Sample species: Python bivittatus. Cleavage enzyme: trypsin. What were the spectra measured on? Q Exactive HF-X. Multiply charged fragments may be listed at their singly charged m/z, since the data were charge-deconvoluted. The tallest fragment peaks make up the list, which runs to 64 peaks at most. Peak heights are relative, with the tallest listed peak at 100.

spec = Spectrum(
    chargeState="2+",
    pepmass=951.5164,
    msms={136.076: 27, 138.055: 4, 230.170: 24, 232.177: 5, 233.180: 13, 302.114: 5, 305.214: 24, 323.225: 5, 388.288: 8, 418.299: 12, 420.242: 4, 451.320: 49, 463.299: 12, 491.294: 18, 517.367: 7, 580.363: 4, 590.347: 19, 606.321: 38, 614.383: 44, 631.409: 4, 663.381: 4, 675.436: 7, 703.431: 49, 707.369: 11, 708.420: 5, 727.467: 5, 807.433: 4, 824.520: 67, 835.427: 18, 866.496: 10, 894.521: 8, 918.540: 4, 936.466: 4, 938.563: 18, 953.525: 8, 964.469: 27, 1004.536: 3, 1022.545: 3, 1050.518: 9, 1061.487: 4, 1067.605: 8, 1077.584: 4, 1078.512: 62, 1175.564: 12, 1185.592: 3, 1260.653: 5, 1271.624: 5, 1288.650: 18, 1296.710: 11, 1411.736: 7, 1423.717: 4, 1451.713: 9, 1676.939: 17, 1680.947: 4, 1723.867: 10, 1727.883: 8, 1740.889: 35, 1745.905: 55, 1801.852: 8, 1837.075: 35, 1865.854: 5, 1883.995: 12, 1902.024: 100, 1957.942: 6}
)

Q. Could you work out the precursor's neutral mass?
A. It is 1901.018 Da, since (m/z − 1.00728) × 2 gives that value.

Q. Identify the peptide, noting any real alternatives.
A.
1) [TMTpro]-WDTQENPIYK[TMTpro] (confidence 99%)

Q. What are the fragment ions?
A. 136.08 [Y immonium]; 305.21 [intact tag]; 451.32 [y1]; 463.30 [a1]; 491.29 [b1]; 606.32 [b2]; 614.38 [y2]; 707.37 [b3]; 727.47 [y3]; 807.43 [a4]; 824.52 [y4]; 835.43 [b4]; 938.56 [y5]; 964.47 [b5]; 1050.52 [a6]; 1061.49 [b6-NH3]; 1067.61 [y6]; 1078.51 [b6]; 1175.56 [b7]; 1260.65 [a8]; 1271.62 [b8-NH3]; 1288.65 [b8]; 1296.71 [y8]; 1411.74 [y9]; 1423.72 [a9]; 1451.71 [b9]; 1902.02 [precursor]

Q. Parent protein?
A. Integrin beta (ITGB1, A0A9F2R471), residues 629 to 638.

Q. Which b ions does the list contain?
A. b1, b2, b3, b4, b5, b6, b7, b8 and b9.